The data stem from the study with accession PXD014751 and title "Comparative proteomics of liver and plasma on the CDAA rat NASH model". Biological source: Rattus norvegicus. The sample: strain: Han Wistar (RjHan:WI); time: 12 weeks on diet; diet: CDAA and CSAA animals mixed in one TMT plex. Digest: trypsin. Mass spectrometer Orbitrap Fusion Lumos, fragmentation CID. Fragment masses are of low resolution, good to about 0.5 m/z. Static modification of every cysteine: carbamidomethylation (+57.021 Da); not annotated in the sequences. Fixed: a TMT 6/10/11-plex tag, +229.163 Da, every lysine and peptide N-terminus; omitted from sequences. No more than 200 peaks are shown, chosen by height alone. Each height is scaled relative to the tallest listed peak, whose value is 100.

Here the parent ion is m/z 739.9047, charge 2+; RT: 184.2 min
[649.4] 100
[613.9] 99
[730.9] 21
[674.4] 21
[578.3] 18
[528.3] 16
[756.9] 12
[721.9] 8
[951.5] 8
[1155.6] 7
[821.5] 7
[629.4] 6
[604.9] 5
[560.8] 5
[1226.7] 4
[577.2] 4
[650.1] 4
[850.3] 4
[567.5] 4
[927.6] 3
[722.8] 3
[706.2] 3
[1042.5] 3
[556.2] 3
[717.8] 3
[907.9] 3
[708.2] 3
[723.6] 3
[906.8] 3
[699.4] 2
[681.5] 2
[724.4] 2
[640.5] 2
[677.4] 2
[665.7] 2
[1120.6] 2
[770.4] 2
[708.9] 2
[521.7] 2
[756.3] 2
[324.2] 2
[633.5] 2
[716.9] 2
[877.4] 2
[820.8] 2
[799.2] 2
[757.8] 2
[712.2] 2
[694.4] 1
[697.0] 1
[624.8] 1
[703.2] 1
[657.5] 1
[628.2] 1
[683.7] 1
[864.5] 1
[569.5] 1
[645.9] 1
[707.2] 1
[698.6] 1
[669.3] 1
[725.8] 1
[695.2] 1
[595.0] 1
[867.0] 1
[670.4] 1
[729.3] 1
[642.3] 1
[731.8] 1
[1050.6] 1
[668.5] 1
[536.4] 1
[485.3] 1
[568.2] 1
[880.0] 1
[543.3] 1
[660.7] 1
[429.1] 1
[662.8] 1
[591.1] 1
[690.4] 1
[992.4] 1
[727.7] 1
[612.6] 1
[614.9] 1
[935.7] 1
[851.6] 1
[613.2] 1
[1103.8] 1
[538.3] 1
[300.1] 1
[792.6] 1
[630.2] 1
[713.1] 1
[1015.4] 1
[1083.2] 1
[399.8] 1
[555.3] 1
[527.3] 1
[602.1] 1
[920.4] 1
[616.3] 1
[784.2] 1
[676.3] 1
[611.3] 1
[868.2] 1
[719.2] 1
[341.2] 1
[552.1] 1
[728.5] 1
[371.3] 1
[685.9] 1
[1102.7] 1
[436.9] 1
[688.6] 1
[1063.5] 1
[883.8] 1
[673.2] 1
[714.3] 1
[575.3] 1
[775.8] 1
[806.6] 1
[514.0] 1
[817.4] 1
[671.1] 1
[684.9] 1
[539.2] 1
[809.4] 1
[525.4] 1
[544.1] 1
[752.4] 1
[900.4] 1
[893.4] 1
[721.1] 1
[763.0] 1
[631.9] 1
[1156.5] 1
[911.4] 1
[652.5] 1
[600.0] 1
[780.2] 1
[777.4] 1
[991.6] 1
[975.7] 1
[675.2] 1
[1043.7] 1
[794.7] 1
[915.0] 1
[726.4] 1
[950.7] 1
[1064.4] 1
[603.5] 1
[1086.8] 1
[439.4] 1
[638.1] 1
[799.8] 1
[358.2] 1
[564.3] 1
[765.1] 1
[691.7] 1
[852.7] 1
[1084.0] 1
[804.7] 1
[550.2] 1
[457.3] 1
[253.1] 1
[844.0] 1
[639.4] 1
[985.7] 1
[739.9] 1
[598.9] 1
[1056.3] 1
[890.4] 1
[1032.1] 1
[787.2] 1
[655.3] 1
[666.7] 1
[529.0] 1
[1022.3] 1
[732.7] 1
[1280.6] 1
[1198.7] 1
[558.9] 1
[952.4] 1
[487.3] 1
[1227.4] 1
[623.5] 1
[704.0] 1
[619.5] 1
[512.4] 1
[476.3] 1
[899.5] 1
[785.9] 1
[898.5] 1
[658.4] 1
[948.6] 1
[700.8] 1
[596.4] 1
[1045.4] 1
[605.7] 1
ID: QAVTLGQDLAAY
Probability: 90%
Molecular formula: C63[13C]4H108N15[15N]O21
Theoretical neutral mass: 1477.7979 Da
Mass error: -2.1 ppm
Share of listed intensity explained: 14%
Cleavages seen: 6 of 11
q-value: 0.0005
Order not shown by the fragments: Q1-V3, L5-Q7, A11-Y12
Interpreted peaks: 528.3 b3, 629.4 b4, 730.9 prec-18(2+), 850.3 y8, 927.6 b7, 951.5 y9, 952.4 y9+i, 1042.5 b8, 1043.7 b8+i, 1155.6 b9, 1156.5 b9+i, 1226.7 b10